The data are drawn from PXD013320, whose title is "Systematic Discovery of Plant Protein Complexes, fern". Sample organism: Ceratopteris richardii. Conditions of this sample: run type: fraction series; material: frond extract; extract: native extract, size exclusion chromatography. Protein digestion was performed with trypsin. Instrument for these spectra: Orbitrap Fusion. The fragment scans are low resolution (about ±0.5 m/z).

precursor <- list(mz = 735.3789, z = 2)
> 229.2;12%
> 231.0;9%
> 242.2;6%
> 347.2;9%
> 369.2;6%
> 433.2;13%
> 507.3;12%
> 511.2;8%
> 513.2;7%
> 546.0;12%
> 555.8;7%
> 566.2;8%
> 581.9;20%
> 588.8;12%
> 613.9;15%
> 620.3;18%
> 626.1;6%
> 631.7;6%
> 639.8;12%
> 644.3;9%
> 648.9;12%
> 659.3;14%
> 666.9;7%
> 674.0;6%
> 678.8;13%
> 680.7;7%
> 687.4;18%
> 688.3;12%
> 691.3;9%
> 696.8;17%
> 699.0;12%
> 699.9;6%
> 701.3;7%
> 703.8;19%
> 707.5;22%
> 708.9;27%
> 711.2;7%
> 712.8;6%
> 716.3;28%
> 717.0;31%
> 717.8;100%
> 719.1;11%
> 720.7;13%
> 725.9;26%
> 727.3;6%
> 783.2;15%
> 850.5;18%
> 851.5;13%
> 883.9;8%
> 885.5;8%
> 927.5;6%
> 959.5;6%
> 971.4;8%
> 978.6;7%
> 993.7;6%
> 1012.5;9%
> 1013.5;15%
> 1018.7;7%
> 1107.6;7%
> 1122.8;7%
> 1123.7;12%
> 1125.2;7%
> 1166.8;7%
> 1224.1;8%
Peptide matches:
- VEVEYYGSPVSLK 99%
Modifications: none | Precursor error: -1.2 ppm | Species: Ceratopteris richardii | Neutral mass: 1468.743 Da | Residues the ladder does not order: V1-E2, V3-E4, G7-S8, P9-V10, S11-K13
Identified fragments:
m/z 229.2: b_2
m/z 242.2: y_2-H2O
m/z 347.2: y_3
m/z 507.3: y_9 2+
m/z 620.3: b_5
m/z 687.4: y_7
m/z 783.2: b_6
m/z 850.5: y_8
m/z 851.5: y_8 M+1
m/z 927.5: b_8
m/z 1013.5: y_9
m/z 1123.7: b_10